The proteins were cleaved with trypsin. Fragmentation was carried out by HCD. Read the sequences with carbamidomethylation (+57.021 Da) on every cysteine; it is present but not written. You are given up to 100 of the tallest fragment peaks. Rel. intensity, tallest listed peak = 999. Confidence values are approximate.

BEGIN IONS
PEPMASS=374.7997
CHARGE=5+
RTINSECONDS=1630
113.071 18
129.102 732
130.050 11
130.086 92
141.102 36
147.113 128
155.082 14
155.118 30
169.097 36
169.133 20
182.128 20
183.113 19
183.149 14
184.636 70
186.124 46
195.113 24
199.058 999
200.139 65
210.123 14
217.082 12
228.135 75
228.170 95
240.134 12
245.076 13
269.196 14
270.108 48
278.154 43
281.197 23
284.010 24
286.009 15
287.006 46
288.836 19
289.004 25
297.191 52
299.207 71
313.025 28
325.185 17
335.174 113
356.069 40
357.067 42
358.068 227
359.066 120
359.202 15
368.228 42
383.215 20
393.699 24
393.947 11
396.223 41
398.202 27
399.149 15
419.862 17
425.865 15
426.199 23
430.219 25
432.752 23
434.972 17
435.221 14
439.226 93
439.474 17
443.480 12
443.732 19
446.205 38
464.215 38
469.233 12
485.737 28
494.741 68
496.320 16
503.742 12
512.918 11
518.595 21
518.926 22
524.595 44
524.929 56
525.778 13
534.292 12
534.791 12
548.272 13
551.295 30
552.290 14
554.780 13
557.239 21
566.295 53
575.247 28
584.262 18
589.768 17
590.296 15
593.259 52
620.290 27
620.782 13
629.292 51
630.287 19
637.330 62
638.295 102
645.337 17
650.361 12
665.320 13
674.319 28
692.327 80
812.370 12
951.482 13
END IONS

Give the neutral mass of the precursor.
In daltons, 1868.962, from (m/z − 1.00728) × 5.

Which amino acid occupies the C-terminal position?
Lysine [K].

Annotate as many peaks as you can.
| m/z | ion |
|---|---|
| 147.113 | y1 |
| 278.154 | y2 |
| 335.174 | y3 |
| 464.215 | y4 |
| 593.259 | y5 |
| 692.327 | y6 |
| 439.226 | y8(2+) |
| 503.742 | y9(2+) |
| 589.768 | y11(2+) |
| 638.295 | y12(2+) |
| 425.865 | y12(3+) |
| 524.595 | y15(3+) |
| 548.272 | y16(3+) |
| 228.170 | b2 |
| 299.207 | b3 |
| 432.752 | b9(2+) |
| 288.836 | b9(3+) |
| 525.778 | b11(2+) |
| 129.102 | y1-18 |
| 130.086 | y1-17 |
| 446.205 | y4-18 |
| 575.247 | y5-18 |
| 674.319 | y6-18 |
| 430.219 | y8-18(2+) |
| 494.741 | y9-18(2+) |
| 629.292 | y12-18(2+) |
| 281.197 | b3-18 |
| 141.102 | b3-18(2+) |
| 240.134 | internal-APA |
| 270.108 | internal-PGD |
| 297.191 | internal-KAP |
| 368.228 | internal-KAPA |
| 398.202 | internal-KPGD |
| 399.149 | internal-PGDE |
| 566.295 | internal-PAKPGD |
| 584.262 | internal-PGDEGK |
| 426.199 | y12(3+)+i |
| 524.929 | y15(3+)+i |

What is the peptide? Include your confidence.
1. VKAPAKPGDEGKVEQ(+0.98)GMK, probability 0.99

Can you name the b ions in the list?
b2, b3, b9 and b11.

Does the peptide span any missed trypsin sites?
Yes, 2: after K2 and K12.

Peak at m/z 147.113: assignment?
Ion y1 is the peak at m/z 147.113: the last residue (K), charge 1+.

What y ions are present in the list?
y1, y2, y3, y4, y5, y6, y8, y9, y11, y12, y15 and y16.